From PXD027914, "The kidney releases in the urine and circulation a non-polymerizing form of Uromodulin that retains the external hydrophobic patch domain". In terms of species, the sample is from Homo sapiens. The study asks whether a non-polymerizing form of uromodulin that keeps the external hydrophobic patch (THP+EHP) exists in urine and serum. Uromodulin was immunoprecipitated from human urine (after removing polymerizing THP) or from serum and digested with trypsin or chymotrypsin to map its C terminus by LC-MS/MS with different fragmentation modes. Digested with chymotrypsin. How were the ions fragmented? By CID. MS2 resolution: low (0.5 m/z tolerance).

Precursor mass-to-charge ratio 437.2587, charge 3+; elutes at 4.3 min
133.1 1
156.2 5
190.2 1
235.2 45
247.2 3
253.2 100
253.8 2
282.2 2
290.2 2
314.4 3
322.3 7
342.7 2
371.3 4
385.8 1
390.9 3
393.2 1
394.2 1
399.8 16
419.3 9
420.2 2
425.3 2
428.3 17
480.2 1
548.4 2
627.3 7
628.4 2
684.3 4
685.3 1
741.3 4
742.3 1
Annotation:
ion	m/z
y6	627.3
y6++	314.4
y9++	428.3
b8++	390.9
y3-NH3	371.3
y6 iso1	628.4
Match: HKTSTGAPAAIKK (prob. 40%); alternatively none of these (prob. 60%)
Neutral mass: 1308.754 Da